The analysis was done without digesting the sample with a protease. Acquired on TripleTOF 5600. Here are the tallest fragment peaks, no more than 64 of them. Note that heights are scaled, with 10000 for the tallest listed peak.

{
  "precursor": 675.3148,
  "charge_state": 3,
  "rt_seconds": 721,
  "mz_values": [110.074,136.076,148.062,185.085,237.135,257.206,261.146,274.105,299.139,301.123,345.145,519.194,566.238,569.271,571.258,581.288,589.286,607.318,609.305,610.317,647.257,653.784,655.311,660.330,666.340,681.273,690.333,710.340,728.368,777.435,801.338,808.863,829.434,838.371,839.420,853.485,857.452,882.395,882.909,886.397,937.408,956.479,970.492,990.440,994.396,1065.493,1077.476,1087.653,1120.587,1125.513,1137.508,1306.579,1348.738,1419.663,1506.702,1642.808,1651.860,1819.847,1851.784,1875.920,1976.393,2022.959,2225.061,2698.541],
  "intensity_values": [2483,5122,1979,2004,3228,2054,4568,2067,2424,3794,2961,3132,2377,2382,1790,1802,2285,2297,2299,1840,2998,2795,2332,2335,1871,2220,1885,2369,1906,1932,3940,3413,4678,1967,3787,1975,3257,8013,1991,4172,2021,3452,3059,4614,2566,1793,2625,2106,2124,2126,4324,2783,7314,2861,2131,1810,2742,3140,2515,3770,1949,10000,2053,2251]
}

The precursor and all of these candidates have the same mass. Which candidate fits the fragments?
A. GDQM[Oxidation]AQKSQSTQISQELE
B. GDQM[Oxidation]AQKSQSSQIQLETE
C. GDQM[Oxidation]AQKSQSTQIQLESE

GDQM[Oxidation]AQKSQSTQISQELE, listed as A. Matched b and y ions stand at 13 for A, 6 for B and 10 for C.

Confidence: firm
Peaks accounted for: 148.062 is y1 | 261.146 is y2 | 301.123 is b3 | 345.145 is internal-SQE | 519.194 is b5 | 647.257 is b6 | 653.784 is b12 2+ | 710.340 is b13 2+ | 808.863 is b15-H2O 2+ | 882.395 is b16 2+ | 882.909 is b16 2+ isotope | 990.440 is b9 | 1077.476 is b10 | 1306.579 is b12 | 1419.663 is b13 | 1506.702 is b14